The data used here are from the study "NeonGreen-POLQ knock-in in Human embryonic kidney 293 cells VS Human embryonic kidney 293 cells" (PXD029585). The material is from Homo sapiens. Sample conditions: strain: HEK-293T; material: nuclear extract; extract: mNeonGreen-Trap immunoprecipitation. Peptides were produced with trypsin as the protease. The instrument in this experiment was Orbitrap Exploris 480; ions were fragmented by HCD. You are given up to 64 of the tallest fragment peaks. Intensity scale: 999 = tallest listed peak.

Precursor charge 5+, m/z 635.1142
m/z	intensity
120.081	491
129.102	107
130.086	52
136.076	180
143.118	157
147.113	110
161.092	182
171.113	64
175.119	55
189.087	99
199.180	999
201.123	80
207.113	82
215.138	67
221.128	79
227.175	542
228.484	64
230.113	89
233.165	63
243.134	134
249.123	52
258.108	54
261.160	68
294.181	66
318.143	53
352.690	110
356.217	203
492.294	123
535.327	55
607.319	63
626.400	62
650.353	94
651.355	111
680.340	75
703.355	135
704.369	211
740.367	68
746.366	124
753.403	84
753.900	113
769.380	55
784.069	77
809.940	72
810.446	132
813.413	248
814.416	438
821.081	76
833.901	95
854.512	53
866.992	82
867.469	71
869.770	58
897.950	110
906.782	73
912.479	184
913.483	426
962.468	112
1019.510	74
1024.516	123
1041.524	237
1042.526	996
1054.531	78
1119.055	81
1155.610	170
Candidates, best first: {"TSFTQEQIEALEKEFERTHYPDVFAR": "high"}
Formula: C142H211N37O46 | Precursor error: +1.2 ppm | Intensity explained: 26% | Backbone bonds with an ion: 13 of 25 | Taxon: Homo sapiens | Residues the ladder does not order: T1-S2, F3-Q5, E6-Q7, A10-L11, F15-Y20, V23-A25
Assigned peaks: y1 175.119; y4 492.294; y5 607.319; y6 704.369; y6 2+ 352.690; y12 2+ 769.380; y13 2+ 833.901; y14 2+ 897.950; y15 2+ 962.468; y17 2+ 1054.531; y17 3+ 703.355; y18 2+ 1119.055; y18 3+ 746.366; y19 3+ 784.069; y21 3+ 869.770; b2 189.087; b3-H2O 318.143; a2 161.092; F immonium 120.081; Y immonium 136.076
Apparently also in the isolation window: LLEVYDQLFK, charge 2, m/z 634.35; its peaks: y1 147.113; b2 227.175; y2 294.181; b3 356.217; y4 535.327; y5 650.353; y6 813.413; y7 912.479; y8 1041.524